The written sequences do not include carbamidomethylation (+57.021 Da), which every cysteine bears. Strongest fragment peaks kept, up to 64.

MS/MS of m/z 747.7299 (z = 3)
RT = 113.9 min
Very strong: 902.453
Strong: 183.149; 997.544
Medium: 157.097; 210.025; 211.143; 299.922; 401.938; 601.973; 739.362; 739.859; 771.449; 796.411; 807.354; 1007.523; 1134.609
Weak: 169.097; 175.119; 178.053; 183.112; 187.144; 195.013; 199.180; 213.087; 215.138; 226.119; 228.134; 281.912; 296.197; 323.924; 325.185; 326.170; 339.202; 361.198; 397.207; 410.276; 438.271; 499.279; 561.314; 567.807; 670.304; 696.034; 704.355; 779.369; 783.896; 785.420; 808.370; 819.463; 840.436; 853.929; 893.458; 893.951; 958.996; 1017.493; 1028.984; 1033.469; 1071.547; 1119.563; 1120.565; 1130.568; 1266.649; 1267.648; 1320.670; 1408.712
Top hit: VGAPLPDLASGEHPEPITVWR
Probability correct: 99%
Other possibilities: nothing close
Modified residues: none | Formula: C102H157N27O30 | Calculated monoisotopic mass: 2240.1590 Da | Error: +4.0 ppm | Intensity explained: 68% | Cleavages seen: 15 of 20 | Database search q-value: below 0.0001 | Protein's organism: Pseudomonas aeruginosa | Residues the ladder does not order: L8-A9, G11-E12, P14-E15, P16-I17, T18-V19
Marked peaks: 175.119 [y1], 361.198 [y2], 561.314 [y4], 771.449 [y6], 997.544 [y8], 499.279 [y8(2+)], 1134.609 [y9], 567.807 [y9(2+)], 1320.670 [y11], 704.355 [y12(2+)], 796.411 [y14(2+)], 853.929 [y15(2+)], 902.453 [y16(2+)], 958.996 [y17(2+)], 1007.523 [y18(2+)], 1071.547 [y20(2+)], 157.097 [b2], 228.134 [b3], 325.185 [b4], 438.271 [b5], 893.458 [y16-H2O(2+)], 893.951 [y16-NH3(2+)], 410.276 [a5], 169.097 [AP internal], 183.149 [PL-CO internal], 187.144 [IT-CO internal], 211.143 [PL internal], 213.087 [PD internal], 215.138 [IT internal], 226.119 [GAP internal], 326.170 [LPD internal], 339.202 [GAPL internal], 397.207 [PDLA internal]

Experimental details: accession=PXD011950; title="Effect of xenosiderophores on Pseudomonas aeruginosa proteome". This one is from Pseudomonas aeruginosa PAO1. The sample: strain: PAO1; material: cell lysate; medium: iron-starvation medium. Protein cleavage by trypsin. Acquisition instrument: Q Exactive.